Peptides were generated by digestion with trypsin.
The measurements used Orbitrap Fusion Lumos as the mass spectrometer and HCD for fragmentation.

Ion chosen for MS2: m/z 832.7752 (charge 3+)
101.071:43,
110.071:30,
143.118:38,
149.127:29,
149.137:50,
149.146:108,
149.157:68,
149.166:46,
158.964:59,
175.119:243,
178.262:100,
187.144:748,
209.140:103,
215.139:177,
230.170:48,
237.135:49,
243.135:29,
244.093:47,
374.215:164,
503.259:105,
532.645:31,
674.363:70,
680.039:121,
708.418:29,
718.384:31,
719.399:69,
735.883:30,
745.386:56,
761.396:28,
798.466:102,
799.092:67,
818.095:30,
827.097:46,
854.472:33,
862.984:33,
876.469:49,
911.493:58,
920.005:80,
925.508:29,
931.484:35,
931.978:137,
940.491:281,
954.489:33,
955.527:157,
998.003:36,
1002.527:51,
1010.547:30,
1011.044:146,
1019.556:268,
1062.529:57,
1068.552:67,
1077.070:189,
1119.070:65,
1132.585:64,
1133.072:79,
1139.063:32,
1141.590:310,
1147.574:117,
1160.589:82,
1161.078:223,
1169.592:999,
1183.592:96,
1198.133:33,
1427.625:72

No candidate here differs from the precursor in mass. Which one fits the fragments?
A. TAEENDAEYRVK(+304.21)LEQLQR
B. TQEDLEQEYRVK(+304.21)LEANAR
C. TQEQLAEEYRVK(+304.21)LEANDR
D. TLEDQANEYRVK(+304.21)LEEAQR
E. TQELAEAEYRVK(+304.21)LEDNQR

Final answer: D, TLEDQANEYRVK(+304.21)LEEAQR. How many b and y ions does each candidate match? 2 for A, 3 for B, 2 for C, 14 for D and 2 for E.

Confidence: firm, 99%
Identified fragments:
175.12 y1+
374.22 y3+
503.26 y4+
745.39 y6+
798.47 y10++
862.98 y11++
920.01 y12++
955.53 y13++
1019.56 y14++
1077.07 y15++
718.38 y15+++
1141.59 y16++
761.40 y16+++
1198.13 y17++
799.09 y17+++
215.14 b2+
876.47 b12++
708.42 y9-NH3++
854.47 y11-NH3++
911.49 y12-NH3++
1010.55 y14-H2O++
1011.04 y14-NH3++
1068.55 y15-NH3++
1132.59 y16-H2O++
1133.07 y16-NH3++
187.14 a2+
827.10 precursor-NH3+++
243.14 LE internal
244.09 DQ internal
101.07 immonium Q